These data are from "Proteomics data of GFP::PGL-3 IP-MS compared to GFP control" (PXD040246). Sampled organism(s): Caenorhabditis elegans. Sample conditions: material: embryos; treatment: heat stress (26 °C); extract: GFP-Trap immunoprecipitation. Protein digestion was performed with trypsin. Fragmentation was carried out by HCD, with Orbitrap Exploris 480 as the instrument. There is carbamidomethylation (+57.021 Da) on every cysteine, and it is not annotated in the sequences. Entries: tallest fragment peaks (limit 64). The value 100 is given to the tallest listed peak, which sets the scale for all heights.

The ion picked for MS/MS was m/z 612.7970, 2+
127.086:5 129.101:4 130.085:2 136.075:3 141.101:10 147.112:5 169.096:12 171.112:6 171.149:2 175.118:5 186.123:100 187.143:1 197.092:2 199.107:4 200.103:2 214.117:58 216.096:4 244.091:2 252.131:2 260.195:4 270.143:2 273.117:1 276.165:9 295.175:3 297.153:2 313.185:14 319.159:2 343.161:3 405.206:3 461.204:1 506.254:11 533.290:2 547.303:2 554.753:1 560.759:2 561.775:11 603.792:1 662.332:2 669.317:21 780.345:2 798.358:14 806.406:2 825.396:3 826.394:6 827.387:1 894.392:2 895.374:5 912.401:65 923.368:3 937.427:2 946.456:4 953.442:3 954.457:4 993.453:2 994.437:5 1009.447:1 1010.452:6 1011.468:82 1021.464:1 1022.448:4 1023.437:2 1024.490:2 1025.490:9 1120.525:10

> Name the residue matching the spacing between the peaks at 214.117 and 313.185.
Gap of 99.068 observed, consistent with residue mass 99.068 for valine (V).

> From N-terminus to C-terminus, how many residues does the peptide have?
A total of 10 residues.

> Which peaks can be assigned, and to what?
136.08 = immonium Y | 175.12 = y1 | 186.12 = a2 | 197.09 = b2-17 | 214.12 = b2 | 216.10 = int NE-28 | 244.09 = int NE | 276.17 = y2 | 295.18 = b3-18 | 313.19 = b3 | 343.16 = int VNE | 405.21 = y3 | 506.25 = y4 | 603.79 = prec-18^2 | 669.32 = y5 | 780.35 = y6-18 | 798.36 = y6 | 894.39 = y7-18 | 895.37 = y7-17 | 912.40 = y7 | 993.45 = y8-18 | 994.44 = y8-17 | 1011.47 = y8

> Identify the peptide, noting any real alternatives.
NVVNEYTETR
ID confidence: secure, 99%

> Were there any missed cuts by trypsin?
No missed cleavages.

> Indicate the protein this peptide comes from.
Kinetochore protein Nuf2 homolog (him-10, Q21952), residues 195 to 204.

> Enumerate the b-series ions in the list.
b2 and b3.